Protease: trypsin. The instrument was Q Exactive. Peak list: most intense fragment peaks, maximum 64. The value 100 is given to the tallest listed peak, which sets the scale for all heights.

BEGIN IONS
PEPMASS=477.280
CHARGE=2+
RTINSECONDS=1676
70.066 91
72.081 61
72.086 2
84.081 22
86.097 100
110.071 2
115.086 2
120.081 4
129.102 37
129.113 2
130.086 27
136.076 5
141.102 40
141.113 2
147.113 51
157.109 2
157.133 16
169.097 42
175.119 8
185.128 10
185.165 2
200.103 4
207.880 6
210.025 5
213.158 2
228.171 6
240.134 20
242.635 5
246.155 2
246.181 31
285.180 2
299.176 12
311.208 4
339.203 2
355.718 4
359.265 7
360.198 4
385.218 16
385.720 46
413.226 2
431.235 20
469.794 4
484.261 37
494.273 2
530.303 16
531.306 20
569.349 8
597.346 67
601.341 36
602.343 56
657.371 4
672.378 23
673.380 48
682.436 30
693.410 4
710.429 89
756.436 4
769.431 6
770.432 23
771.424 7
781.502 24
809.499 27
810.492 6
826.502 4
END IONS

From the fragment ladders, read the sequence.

With a charge of 2+, the precursor at m/z 477.280 amounts to 952.545 Da as a neutral molecule.

For the y series, read from the C-terminus and start from water plus a proton (19.018):
y1 175.119: +156.101 = R
y2 246.155: +71.036 = A
y3 360.198: +114.043 = N
y4 431.235: +71.037 = A
y5 530.303: +99.068 = V
y6 601.341: +71.038 = A
y7 672.378: +71.037 = A
y8 769.431: +97.053 = P
Intact peptide (MH+) less the final y ion: 184.12 = a gap consistent with A + L/I

That gives (184.12 Da)PAAVANAR; these steps do not settle the rest.

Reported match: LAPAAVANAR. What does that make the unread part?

The gap of 184.12 is LA, calculated 184.121.
Peptide mass: 952.545 Da (calculated).

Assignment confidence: secure
Peaks accounted for: 70.07 = imm P, 72.08 = imm V, 86.10 = imm L/I, 129.11 = imm R, 157.11 = y1-H2O, 157.13 = a2, 175.12 = y1, 185.13 = b2, 240.13 = int(APA), 246.16 = y2, 339.20 = int(PAAV), 360.20 = y3, 385.22 = y8(2+), 413.23 = y4-H2O, 431.24 = y4, 530.30 = y5, 601.34 = y6, 672.38 = y7, 769.43 = y8